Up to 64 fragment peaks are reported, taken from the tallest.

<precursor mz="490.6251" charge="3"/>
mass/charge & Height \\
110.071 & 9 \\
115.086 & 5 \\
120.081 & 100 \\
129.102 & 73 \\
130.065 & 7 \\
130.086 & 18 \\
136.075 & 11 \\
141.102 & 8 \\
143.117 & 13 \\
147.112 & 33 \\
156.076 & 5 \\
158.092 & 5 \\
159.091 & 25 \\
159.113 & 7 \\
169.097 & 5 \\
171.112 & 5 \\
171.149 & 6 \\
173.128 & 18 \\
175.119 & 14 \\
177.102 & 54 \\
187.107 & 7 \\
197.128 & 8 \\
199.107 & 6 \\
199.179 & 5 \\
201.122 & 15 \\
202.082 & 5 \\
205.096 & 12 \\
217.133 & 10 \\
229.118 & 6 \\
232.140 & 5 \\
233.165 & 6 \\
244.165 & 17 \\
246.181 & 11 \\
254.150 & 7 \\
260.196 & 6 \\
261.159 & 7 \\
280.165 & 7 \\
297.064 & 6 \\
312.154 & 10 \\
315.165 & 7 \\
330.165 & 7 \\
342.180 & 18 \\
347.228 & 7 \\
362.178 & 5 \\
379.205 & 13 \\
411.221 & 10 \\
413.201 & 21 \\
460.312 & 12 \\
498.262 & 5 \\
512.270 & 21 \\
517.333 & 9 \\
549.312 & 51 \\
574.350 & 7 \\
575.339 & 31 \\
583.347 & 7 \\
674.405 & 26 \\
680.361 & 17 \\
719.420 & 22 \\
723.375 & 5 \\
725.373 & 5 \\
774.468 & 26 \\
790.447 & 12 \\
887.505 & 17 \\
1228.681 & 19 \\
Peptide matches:
  LKPPFPAGIGLFGR 0.99
Elemental formula: C72H112N18O15; Theoretical neutral mass: 1468.8555 Da; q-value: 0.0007; Precursor neutral mass: 1468.853 Da; Residues whose order the peaks leave open: L1-K2, P3-F5, G8-I9, G10-L11
Assigned peaks:
mz,ion
120.081,immonium F
158.092,y1-NH3
175.119,y1
232.140,y2
342.180,internal PPF
362.178,y3-NH3
379.205,y3
549.312,y5
719.420,y7
790.447,y8
887.505,y9
1228.681,y12

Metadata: Source organism: Saccharomycopsis capsularis. Cells scraped from sporulation plates; PreOmics iST lysis, reduction, alkylation, LysC/trypsin digestion, with or without iST fractionation; C18 nanoLC (60 or 180 min) on Q Exactive, data-dependent top-12 HCD. The sample: strain: CBS 5064; material: cells; treatment: sporulation conditions; medium: YM agar; time: 24 days at 25 °C. Digestion enzyme: trypsin. Acquisition was done on Q Exactive. The peak lists were processed by MaxQuant, which moves fragments of known charge to their 1+ m/z.